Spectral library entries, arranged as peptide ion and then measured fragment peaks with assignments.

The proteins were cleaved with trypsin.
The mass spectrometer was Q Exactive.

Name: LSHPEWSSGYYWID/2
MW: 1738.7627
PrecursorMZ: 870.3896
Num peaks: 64
101.072 2
102.056 2 imm E
110.072 15 imm H
120.081 14
126.055 6
129.102 12
130.065 16
132.081 3
136.066 2
136.076 64 imm Y
138.055 6
145.289 3
147.113 3
159.078 4
159.092 100 imm W
159.106 2
162.054 2
168.066 2
169.134 2
175.120 8
187.087 3
187.144 2
201.124 6 b2
204.087 10
213.087 2
215.140 2
227.238 2
228.136 2
229.094 3
247.129 19 y2
272.176 16 internal WI-CO
300.170 7 internal WI
320.173 2 b3-H2O
322.155 5 internal YW-CO
338.184 7 b3
350.149 10 internal YW
416.183 4
564.279 5 b5
629.291 2
695.094 3
723.373 2
747.323 5 b12(2+)
750.363 5 b6
789.319 2
810.426 2
819.373 2 b7-H2O
833.337 3
837.383 5 b7
840.328 2
860.902 2
963.428 2 b9-H2O
970.385 3
981.446 8 b9
982.436 3
1112.484 2
1116.493 8
1144.508 31 b10
1279.580 9 a11
1289.563 5 b11-H2O
1307.573 53 b11
1364.588 2
1465.643 5
1493.652 12 b12
1494.624 7
Conf.: high